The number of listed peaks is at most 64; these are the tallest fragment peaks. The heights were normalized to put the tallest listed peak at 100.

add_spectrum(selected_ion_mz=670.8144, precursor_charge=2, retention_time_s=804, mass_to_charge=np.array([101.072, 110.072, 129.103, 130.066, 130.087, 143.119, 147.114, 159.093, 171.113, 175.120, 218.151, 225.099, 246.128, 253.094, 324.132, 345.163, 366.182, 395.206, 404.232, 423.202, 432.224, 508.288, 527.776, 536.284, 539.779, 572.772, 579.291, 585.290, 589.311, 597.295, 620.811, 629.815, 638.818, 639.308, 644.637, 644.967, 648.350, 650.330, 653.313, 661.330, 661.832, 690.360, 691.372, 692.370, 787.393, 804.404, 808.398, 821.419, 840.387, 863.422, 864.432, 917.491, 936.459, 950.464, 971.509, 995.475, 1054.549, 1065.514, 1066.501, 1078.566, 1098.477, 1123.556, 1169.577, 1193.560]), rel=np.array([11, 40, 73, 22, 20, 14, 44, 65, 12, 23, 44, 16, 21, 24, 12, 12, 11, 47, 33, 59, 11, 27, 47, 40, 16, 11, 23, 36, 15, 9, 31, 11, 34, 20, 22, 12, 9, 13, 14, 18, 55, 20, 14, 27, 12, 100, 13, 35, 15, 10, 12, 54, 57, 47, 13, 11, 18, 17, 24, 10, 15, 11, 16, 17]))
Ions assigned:
- y1 +R, 175.120
- y3 +QE, 432.224
- y4 +F, 579.291
- y5 +L, 692.370
- y6 +E, 821.419
- y7 +E, 950.464
- y8 +K, 1078.566
- y8 2+, 539.779
- y9 +D, 1193.560
- y9 2+, 597.295
- y6-NH3, 804.404
- parent-CH4SO 2+, 638.818
- Q immonium, 101.072
Possible identities:
1. M(ox)DKEELFQER	99%
Modified residues: oxidation on M1
Monoisotopic mass: 1339.6078 Da
Error: +4.8 ppm
Intensity explained: 22%
Bond coverage: 8 of 9
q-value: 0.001
Protein match: Uroporphyrinogen decarboxylase (DEACI_1430, A0A8S0XW31)
Taxon: Acididesulfobacillus acetoxydans
Observed mass: 1339.614 Da
Peptide ends: one end was not made by the enzyme
Residues the ladder does not order: Q8-E9

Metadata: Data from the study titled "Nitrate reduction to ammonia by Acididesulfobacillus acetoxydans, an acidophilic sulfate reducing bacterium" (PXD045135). Taxon: Acididesulfobacillus acetoxydans. Experimental condition: strain: DSM 29876; material: cells; medium: anoxic basal medium with glycerol and yeast extract; time: mid-exponential phase; treatment: nitrate as electron acceptor (20 mM nitrate). Peptides were generated by digestion with trypsin. Instrument = Orbitrap Exploris 480; fragmentation = HCD.